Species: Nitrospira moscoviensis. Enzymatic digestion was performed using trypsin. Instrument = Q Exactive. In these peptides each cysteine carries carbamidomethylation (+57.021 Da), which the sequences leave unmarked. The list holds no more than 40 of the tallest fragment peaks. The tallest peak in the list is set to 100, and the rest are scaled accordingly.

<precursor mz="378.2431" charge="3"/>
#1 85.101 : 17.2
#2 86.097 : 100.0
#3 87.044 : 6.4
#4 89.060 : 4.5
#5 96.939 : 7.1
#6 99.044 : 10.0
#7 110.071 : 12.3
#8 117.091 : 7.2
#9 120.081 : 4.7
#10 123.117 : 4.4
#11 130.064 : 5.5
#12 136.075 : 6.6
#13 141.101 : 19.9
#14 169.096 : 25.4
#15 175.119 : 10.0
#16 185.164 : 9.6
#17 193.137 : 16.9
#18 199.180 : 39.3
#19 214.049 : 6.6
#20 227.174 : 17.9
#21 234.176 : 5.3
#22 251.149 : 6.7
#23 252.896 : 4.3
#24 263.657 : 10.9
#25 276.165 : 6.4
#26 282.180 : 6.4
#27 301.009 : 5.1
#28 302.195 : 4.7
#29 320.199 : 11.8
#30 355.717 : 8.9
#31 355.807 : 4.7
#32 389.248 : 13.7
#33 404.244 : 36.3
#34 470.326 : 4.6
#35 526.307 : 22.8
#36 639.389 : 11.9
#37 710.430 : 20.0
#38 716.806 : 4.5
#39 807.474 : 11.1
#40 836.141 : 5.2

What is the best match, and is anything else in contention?
LLVPALHITR
How sure: 99%

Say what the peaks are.
86.10 = imm. L/I | 110.07 = imm. H | 141.10 = int(PA-CO) | 169.10 = int(PA) | 175.12 = y1 | 199.18 = a2 | 227.17 = b2 | 251.15 = int(LH) | 263.66 = y4^2+ | 276.17 = y2 | 282.18 = int(PAL) | 320.20 = y5^2+ | 355.72 = y6^2+ | 389.25 = y3 | 404.24 = y7^2+ | 526.31 = y4 | 639.39 = y5 | 710.43 = y6 | 807.47 = y7

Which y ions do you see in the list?
y1, y2, y3, y4, y5, y6 and y7.

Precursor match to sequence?
The error is -4.7 ppm, given a calculated m/z of 378.2449.